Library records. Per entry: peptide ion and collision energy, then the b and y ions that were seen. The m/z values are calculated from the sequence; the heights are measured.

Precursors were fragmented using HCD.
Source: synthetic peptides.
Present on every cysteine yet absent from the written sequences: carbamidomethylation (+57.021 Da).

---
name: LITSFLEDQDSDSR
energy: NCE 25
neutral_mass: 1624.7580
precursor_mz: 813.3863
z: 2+
msms:
- m_z: 175.12
  relInt: 32
  assignment: "y1"
- m_z: 227.18
  relInt: 528
  assignment: "b2"
- m_z: 262.15
  relInt: 199
  assignment: "y2"
- m_z: 328.22
  relInt: 213
  assignment: "b3"
- m_z: 377.18
  relInt: 41
  assignment: "y3"
- m_z: 415.26
  relInt: 58
  assignment: "b4"
- m_z: 464.21
  relInt: 146
  assignment: "y4"
- m_z: 532.73
  relInt: 37
  assignment: "y9²⁺"
- m_z: 562.32
  relInt: 206
  assignment: "b5"
- m_z: 579.24
  relInt: 154
  assignment: "y5"
- m_z: 606.26
  relInt: 125
  assignment: "y10²⁺"
- m_z: 649.78
  relInt: 38
  assignment: "y11²⁺"
- m_z: 675.41
  relInt: 97
  assignment: "b6"
- m_z: 700.30
  relInt: 449
  assignment: "y12²⁺"
- m_z: 707.30
  relInt: 213
  assignment: "y6"
- m_z: 756.84
  relInt: 53
  assignment: "y13²⁺"
- m_z: 822.32
  relInt: 567
  assignment: "y7"
- m_z: 919.48
  relInt: 58
  assignment: "b8"
- m_z: 951.36
  relInt: 1000
  assignment: "y8"
- m_z: 1047.54
  relInt: 19
  assignment: "b9"
- m_z: 1064.45
  relInt: 982
  assignment: "y9"
- m_z: 1162.56
  relInt: 16
  assignment: "b10"
- m_z: 1211.52
  relInt: 421
  assignment: "y10"
- m_z: 1298.55
  relInt: 438
  assignment: "y11"
- m_z: 1399.60
  relInt: 857
  assignment: "y12"

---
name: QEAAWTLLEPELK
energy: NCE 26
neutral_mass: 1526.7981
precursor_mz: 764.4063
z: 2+
msms:
- m_z: 147.11
  relInt: 92
  assignment: "y1"
- m_z: 258.11
  relInt: 419
  assignment: "b2"
- m_z: 260.20
  relInt: 167
  assignment: "y2"
- m_z: 329.15
  relInt: 343
  assignment: "b3"
- m_z: 389.24
  relInt: 19
  assignment: "y3"
- m_z: 400.18
  relInt: 314
  assignment: "b4"
- m_z: 486.29
  relInt: 963
  assignment: "y4"
- m_z: 564.82
  relInt: 91
  assignment: "y9²⁺"
- m_z: 586.26
  relInt: 120
  assignment: "b5"
- m_z: 600.34
  relInt: 6
  assignment: "y10²⁺"
- m_z: 615.33
  relInt: 428
  assignment: "y5"
- m_z: 687.31
  relInt: 53
  assignment: "b6"
- m_z: 728.42
  relInt: 505
  assignment: "y6"
- m_z: 800.39
  relInt: 44
  assignment: "b7"
- m_z: 841.50
  relInt: 478
  assignment: "y7"
- m_z: 913.48
  relInt: 34
  assignment: "b8"
- m_z: 942.55
  relInt: 1000
  assignment: "y8"
- m_z: 1042.52
  relInt: 64
  assignment: "b9"
- m_z: 1128.63
  relInt: 531
  assignment: "y9"
- m_z: 1199.67
  relInt: 262
  assignment: "y10"
- m_z: 1270.70
  relInt: 361
  assignment: "y11"
- m_z: 1381.70
  relInt: 14
  assignment: "b12"
- m_z: 1399.75
  relInt: 28
  assignment: "y12"

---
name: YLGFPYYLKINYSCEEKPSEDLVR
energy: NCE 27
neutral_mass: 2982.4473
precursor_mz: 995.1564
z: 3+
msms:
- m_z: 175.12
  relInt: 190
  assignment: "y1"
- m_z: 277.15
  relInt: 595
  assignment: "b2"
- m_z: 334.18
  relInt: 818
  assignment: "b3"
- m_z: 387.27
  relInt: 186
  assignment: "y3"
- m_z: 481.24
  relInt: 293
  assignment: "b4"
- m_z: 718.37
  relInt: 118
  assignment: "y6"
- m_z: 815.43
  relInt: 1000
  assignment: "y7"
- m_z: 983.98
  relInt: 230
  assignment: "y16²⁺"
- m_z: 1040.52
  relInt: 172
  assignment: "y17²⁺"
- m_z: 1122.05
  relInt: 147
  assignment: "y18²⁺"
- m_z: 1252.11
  relInt: 835
  assignment: "y20²⁺"
- m_z: 1354.16
  relInt: 243
  assignment: "y22²⁺"
- m_z: 1355.64
  relInt: 220
  assignment: "b22²⁺"
- m_z: 1448.67
  relInt: 127
  assignment: "y12"